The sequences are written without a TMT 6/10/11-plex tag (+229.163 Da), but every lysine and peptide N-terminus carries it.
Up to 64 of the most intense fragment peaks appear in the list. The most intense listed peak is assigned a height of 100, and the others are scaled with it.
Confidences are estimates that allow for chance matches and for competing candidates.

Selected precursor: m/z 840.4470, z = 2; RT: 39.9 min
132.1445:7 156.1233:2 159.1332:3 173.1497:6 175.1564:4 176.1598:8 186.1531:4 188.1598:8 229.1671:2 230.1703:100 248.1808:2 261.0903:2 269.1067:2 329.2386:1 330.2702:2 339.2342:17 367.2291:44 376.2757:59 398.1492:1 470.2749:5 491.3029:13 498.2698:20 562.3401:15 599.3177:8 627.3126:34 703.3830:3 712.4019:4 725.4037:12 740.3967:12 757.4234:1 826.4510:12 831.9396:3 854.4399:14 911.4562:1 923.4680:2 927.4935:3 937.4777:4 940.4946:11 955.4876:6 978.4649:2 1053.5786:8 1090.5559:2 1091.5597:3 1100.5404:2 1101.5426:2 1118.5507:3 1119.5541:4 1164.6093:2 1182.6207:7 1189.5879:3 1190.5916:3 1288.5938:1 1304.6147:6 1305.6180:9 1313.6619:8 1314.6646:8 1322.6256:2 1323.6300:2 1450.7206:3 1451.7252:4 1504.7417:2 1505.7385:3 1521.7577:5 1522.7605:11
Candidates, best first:
- HMELNTYADK (confident)
Modifications: only the fixed ones | Chemical formula: C68[13C]8H120N16[15N]2O22S | Calculated monoisotopic mass: 1678.8754 Da | Precursor mass error: +2.4 ppm | Matched intensity: 82% | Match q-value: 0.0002 | Source protein: Probable isocitrate dehydrogenase [NAD] subunit alpha, mitochondrial (Idh3a, Q9VWH4) | Position in protein: 332-341 | Protein's organism: Drosophila melanogaster | Observed mass: 1678.879 Da | Stretches of unproven order: none
Fragment annotation: intact tag 230.1703; ME internal 261.0903; a1 339.2342; b1 367.2291; y1 376.2757; a2 470.2749; y2 491.3029; b2 498.2698; y3 562.3401; a3 599.3177; b3 627.3126; a4 712.4019; y4 725.4037; b4 740.3967; y5 826.4510; precursor-NH3^2+ 831.9396; b5 854.4399; y6-NH3 923.4680; a6 927.4935; b6-H2O 937.4777; y6 940.4946; b6 955.4876; y7 1053.5786; a7 1090.5559; a7 isotope 1091.5597; b7-H2O 1100.5404; b7-H2O isotope 1101.5426; b7 1118.5507; b7 isotope 1119.5541; y8-H2O 1164.6093; y8 1182.6207; b8 1189.5879; b8 isotope 1190.5916; b9 1304.6147; y9 1313.6619; y9 isotope 1314.6646

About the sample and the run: Sampled organism(s): Drosophila melanogaster. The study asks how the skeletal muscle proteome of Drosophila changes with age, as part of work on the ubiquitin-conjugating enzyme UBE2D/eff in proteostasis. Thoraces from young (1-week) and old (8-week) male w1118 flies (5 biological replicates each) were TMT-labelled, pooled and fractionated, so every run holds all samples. Experimental condition: run type: fraction series; strain: w1118; material: thorax (skeletal muscle), male; mixed conditions: age 1 week and 8 weeks; fraction: 15. Peptides were produced with trypsin as the protease. Data were collected with HCD fragmentation on Orbitrap Fusion.